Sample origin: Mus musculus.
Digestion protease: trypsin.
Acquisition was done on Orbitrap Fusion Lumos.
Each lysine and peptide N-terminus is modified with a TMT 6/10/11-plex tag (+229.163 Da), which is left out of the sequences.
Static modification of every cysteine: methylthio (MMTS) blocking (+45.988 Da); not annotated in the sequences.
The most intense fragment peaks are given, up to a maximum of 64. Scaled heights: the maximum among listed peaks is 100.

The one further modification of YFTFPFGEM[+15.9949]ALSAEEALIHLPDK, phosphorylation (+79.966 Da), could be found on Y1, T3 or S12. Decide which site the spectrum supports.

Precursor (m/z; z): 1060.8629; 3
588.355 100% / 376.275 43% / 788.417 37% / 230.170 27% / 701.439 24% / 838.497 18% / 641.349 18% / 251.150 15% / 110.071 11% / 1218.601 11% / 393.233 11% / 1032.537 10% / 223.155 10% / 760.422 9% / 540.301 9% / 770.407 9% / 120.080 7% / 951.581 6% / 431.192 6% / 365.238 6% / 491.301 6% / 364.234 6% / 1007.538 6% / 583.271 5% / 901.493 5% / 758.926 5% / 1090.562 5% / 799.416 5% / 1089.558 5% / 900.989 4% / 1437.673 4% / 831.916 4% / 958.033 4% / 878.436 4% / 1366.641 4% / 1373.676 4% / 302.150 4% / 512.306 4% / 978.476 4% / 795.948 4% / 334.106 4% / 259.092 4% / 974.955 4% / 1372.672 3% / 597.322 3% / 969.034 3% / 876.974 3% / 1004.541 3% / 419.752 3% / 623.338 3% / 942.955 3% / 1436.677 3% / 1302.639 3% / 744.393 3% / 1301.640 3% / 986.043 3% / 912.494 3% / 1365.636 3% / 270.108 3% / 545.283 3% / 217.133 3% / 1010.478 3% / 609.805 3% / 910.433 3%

Ion(s) b3 at 641.349, b4 at 788.417 and b8 at 1218.601: match for S12, no match for T3. Agreement with b3 at 641.349, b4 at 788.417 and b8 at 1218.601 is found for S12 but not for Y1. The position is S12, as in YFTFPFGEM[+15.9949]ALS[+79.9663]AEEALIHLPDK.

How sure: secure
Explained peaks:
110.071  imm(H)
120.080  imm(F)
223.155  int(IH-28)
230.170  intact tag
251.150  int(IH)
259.092  int(EE)
302.150  int(PFG)
334.106  int(GEM[+15.9949])
364.234  int(LIH)
365.238  a1
376.275  y1
393.233  b1
419.752  y5^2
431.192  int(PFGE)
491.301  y2
512.306  a2
540.301  b2
588.355  y3
623.338  b3-18
641.349  b3
701.439  y4
760.422  a4
770.407  b4-18
788.417  b4
838.497  y5
951.581  y6
1004.541  a6
1032.537  b6
1089.558  b7
1090.562  b7+i
1218.601  b8
1301.640  b9-64
1302.639  b9-64+i
1365.636  b9
1366.641  b9+i
1372.672  b10-64
1373.676  b10-64+i
1436.677  b10
1437.673  b10+i